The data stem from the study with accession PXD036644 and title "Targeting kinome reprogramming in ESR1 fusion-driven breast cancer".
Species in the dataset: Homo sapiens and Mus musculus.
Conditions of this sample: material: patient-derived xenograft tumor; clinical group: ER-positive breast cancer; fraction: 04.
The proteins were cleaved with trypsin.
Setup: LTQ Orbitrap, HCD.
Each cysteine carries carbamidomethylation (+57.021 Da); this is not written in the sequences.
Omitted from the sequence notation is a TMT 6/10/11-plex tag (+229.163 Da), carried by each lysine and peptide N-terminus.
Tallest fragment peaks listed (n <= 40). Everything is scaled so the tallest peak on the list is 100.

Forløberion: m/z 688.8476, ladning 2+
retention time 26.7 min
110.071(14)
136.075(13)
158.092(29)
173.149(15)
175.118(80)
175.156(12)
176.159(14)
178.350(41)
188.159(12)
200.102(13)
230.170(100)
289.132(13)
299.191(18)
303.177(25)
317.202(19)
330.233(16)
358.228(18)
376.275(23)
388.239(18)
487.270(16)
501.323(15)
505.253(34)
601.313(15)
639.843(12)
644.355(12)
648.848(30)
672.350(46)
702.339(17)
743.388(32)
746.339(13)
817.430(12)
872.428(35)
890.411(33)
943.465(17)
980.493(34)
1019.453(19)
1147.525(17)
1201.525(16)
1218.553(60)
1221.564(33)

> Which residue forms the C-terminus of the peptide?
Arginine [R].

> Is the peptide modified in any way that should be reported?
None.

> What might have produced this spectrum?
QEGGAAEAQMR - 0.90

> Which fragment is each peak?
tag ion at 230.170; y1 at 175.118; b5 at 672.350; b7 at 872.428; y4 at 505.253; y9 at 890.411; b6 at 743.388; y1-NH3 at 158.092; y10 at 1019.453; b1 at 358.228; b8 at 943.465; b2 at 487.270; a1 at 330.233; b4 at 601.313; y2-NH3 at 289.132; GAA internal at 200.102; a5 at 644.355

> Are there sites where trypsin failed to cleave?
No missed cleavages.

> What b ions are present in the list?
b1, b2, b4, b5, b6, b7 and b8.

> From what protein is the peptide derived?
TNFAIP3-interacting protein 2 (TNIP2, Q8NFZ5, Homo sapiens), residues 81 to 91.

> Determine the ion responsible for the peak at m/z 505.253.
That's y4 at m/z 505.253, in other words the last 4 residues (AQMR), charge 1+.